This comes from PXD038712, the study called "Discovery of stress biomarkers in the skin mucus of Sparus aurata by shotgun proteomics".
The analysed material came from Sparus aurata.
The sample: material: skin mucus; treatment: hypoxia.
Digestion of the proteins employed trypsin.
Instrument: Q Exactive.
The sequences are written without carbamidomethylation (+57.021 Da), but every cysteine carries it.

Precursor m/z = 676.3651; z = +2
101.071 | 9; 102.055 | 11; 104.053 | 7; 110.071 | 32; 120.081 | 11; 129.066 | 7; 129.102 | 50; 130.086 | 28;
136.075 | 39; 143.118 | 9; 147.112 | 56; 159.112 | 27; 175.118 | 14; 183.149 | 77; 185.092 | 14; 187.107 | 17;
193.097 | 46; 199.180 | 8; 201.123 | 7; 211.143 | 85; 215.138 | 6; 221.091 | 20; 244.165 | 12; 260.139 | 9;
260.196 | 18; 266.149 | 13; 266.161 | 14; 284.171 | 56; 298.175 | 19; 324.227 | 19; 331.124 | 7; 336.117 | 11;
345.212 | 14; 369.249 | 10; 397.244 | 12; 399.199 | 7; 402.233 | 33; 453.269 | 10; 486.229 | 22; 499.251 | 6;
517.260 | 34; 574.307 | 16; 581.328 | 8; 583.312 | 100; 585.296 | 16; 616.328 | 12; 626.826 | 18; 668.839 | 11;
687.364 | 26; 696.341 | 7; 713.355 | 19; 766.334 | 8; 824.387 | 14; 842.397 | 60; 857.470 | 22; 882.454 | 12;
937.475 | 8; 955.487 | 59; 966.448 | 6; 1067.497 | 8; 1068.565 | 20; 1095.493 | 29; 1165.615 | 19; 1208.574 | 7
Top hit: VSPLIEQVSDHK
Reliability: 0.99
Chemical formula: C59H98N16O20
Monoisotopic mass: 1350.7143 Da
Mass error: +1.0 ppm
Backbone bonds with an ion: 10 of 11
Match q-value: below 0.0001
Source protein: Protein disulfide-isomerase A5 (PDIA5, A0A671XHK1)
Protein positions: 59-70
Observed mass: 1350.716 Da
Order not shown by the fragments: P3-L4
Assigned peaks:
101.071 | 9 [imm(Q)]; 102.055 | 11 [imm(E)]; 104.053 | 7 [none]; 110.071 | 32 [imm(H)]; 120.081 | 11 [none]; 129.066 | 7 [none]; 129.102 | 50 [y1-H2O]; 130.086 | 28 [y1-NH3];
136.075 | 39 [none]; 143.118 | 9 [none]; 147.112 | 56 [y1]; 159.112 | 27 [a2]; 175.118 | 14 [none]; 183.149 | 77 [internal-PL-CO]; 185.092 | 14 [internal-SP]; 187.107 | 17 [b2];
193.097 | 46 [none]; 199.180 | 8 [none]; 201.123 | 7 [none]; 211.143 | 85 [internal-PL]; 215.138 | 6 [none]; 221.091 | 20 [none]; 244.165 | 12 [none]; 260.139 | 9 [none];
260.196 | 18 [none]; 266.149 | 13 [b3-H2O]; 266.161 | 14 [y2-H2O]; 284.171 | 56 [y2]; 298.175 | 19 [internal-SPL]; 324.227 | 19 [internal-PLI]; 331.124 | 7 [none]; 336.117 | 11 [none];
345.212 | 14 [none]; 369.249 | 10 [a4]; 397.244 | 12 [b4]; 399.199 | 7 [y3]; 402.233 | 33 [none]; 453.269 | 10 [internal-PLIE]; 486.229 | 22 [y4]; 499.251 | 6 [none];
517.260 | 34 [none]; 574.307 | 16 [y10-H2O++]; 581.328 | 8 [internal-PLIEQ]; 583.312 | 100 [y10++]; 585.296 | 16 [y5]; 616.328 | 12 [none]; 626.826 | 18 [y11++]; 668.839 | 11 [none];
687.364 | 26 [none]; 696.341 | 7 [none]; 713.355 | 19 [y6]; 766.334 | 8 [none]; 824.387 | 14 [y7-H2O]; 842.397 | 60 [y7]; 857.470 | 22 [none]; 882.454 | 12 [none];
937.475 | 8 [y8-H2O]; 955.487 | 59 [y8]; 966.448 | 6 [none]; 1067.497 | 8 [none]; 1068.565 | 20 [none]; 1095.493 | 29 [none]; 1165.615 | 19 [y10]; 1208.574 | 7 [none]
Probably co-isolated: GYDSAGIAVDGPTK, charge 2, m/z 675.83; its peaks: 221.091 -> b2, 336.117 -> b3, 345.212 -> y3, 402.233 -> y4, 517.260 -> y5, 616.328 -> y6, 687.364 -> y7, 857.470 -> y9